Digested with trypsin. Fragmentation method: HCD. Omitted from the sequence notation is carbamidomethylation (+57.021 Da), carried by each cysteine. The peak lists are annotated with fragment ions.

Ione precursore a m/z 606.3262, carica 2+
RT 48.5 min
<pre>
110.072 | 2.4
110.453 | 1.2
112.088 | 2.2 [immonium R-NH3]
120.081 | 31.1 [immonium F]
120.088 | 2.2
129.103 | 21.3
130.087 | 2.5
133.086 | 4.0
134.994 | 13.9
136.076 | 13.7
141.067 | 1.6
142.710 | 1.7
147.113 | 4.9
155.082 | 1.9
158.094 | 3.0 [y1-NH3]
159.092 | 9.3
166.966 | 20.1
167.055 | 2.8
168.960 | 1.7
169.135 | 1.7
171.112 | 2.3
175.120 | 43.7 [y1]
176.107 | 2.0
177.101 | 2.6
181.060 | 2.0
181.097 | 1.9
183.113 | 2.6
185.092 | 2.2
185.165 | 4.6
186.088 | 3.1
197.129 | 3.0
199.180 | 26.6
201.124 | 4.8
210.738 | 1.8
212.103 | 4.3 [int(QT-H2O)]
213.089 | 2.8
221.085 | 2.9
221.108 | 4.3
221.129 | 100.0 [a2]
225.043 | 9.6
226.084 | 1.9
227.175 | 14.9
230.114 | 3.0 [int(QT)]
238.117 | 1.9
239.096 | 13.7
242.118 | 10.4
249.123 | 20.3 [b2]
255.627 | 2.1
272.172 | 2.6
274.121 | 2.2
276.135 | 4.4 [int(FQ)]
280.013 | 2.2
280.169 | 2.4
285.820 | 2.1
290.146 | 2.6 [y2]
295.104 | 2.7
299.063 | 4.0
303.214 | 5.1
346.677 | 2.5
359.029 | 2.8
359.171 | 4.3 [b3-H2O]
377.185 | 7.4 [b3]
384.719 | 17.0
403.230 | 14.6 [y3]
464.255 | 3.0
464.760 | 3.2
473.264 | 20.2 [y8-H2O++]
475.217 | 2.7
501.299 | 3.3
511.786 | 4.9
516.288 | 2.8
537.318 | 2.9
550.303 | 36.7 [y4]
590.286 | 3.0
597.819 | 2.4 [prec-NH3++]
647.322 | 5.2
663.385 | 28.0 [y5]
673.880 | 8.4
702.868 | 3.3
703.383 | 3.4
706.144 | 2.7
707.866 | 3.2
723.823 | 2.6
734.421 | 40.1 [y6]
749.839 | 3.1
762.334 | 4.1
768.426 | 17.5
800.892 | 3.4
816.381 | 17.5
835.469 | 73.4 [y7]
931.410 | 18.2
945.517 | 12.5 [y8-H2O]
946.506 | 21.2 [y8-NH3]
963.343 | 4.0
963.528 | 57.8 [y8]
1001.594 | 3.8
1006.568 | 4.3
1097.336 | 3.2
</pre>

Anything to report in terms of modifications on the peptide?
No reportable modification.

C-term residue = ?
It is arginine (R).

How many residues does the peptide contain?
A total of 10 residues.

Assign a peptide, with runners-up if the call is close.
TFQTALFLDR (prob. 0.99)

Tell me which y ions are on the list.
y1, y2, y3, y4, y5, y6, y7 and y8.

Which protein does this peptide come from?
Aminopeptidase RNPEPL1 (RNPEPL1, Q9HAU8), residues 562 to 571.

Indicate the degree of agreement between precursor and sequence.
Calc. m/z 606.3246, error +2.7 ppm.